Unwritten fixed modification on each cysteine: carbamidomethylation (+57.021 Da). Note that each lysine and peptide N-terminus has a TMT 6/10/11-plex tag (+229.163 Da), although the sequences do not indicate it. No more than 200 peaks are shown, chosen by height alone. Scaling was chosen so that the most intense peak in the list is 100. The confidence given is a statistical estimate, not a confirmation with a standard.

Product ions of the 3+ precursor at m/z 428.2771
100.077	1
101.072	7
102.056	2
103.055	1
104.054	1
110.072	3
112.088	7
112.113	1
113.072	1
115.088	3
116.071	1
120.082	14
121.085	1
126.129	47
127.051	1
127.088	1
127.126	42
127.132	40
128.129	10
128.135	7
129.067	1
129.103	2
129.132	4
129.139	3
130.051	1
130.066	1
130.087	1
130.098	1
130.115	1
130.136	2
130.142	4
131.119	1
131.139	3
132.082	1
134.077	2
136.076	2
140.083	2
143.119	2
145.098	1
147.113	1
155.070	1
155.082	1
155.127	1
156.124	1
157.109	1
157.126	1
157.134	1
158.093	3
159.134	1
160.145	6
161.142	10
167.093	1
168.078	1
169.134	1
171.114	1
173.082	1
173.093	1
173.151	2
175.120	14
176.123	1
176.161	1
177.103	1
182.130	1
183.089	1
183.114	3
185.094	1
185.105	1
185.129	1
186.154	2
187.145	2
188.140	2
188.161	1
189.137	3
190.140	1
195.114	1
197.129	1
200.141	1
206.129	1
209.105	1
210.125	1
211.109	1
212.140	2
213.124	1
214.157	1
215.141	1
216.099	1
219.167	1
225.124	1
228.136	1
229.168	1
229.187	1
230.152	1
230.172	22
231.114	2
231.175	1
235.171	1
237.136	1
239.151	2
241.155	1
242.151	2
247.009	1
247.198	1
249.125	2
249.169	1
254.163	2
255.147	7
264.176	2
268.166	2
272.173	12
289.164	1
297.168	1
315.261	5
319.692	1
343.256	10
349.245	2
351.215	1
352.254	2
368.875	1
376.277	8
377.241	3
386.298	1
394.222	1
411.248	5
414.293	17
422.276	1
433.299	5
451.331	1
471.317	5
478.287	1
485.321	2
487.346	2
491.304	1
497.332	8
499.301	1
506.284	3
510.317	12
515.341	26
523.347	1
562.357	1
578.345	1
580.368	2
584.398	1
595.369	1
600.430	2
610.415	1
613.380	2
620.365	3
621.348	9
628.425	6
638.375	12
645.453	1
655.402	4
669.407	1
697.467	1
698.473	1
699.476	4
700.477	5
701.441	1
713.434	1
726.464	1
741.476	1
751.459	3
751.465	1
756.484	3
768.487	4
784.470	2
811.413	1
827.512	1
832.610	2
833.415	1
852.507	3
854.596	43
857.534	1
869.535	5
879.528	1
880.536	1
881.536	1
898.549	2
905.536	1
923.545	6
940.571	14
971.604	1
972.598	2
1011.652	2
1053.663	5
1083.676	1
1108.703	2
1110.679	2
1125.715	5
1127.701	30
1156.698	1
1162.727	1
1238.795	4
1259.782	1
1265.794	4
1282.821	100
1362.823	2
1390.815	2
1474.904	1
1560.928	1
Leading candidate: IATLQVRPR
Posterior probability: 99%
Calculated monoisotopic mass: 1281.8084 Da; Mass error: +0.8 ppm; Intensity explained: 62%; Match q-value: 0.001; Source protein: Malate synthase (aceB, Q0K9K7); Residues: 157-165; Precursor neutral mass: 1281.809 Da; Order not fixed by the main ion series: V6-R7
Assignments:
101.072 imm(Q)
112.088 imm(R-17)
126.129 reporter ion
127.126 reporter ion
127.132 reporter ion
128.129 reporter ion
128.135 reporter ion
129.132 reporter ion
129.139 reporter ion
130.136 reporter ion
130.142 reporter ion
131.139 reporter ion
157.109 y(1)-18
158.093 y(1)-17
175.120 y(1)
176.123 y(1) iso1
206.129 y(3)-17^2+
230.172 cleaved tag
231.175 cleaved tag iso1
254.163 y(2)-18
255.147 y(2)-17
264.176 y(4)^2+
272.173 y(2)
315.261 a(1)
319.692 y(5)-17^2+
343.256 b(1)
386.298 a(2)
411.248 y(3)-17
414.293 b(2)
422.276 precursor-18^3+
487.346 a(3)
497.332 b(3)-18
510.317 y(4)-17
515.341 b(3)
600.430 a(4)
610.415 b(4)-18
628.425 b(4)
638.375 y(5)-17
655.402 y(5)
751.459 y(6)-17
756.484 b(5)
768.487 y(6)
852.507 y(7)-17
869.535 y(7)
923.545 y(8)-17
940.571 y(8)
1011.652 b(7)
1108.703 b(8)
1282.821 precursor

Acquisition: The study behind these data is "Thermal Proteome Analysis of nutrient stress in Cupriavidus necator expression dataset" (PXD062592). organism=Cupriavidus necator H16. Experimental condition: strain: H16; material: cells. The protease used was trypsin. Which instrument? Q Exactive. Fragment peaks have been charge-reduced to 1+ wherever their charge could be determined.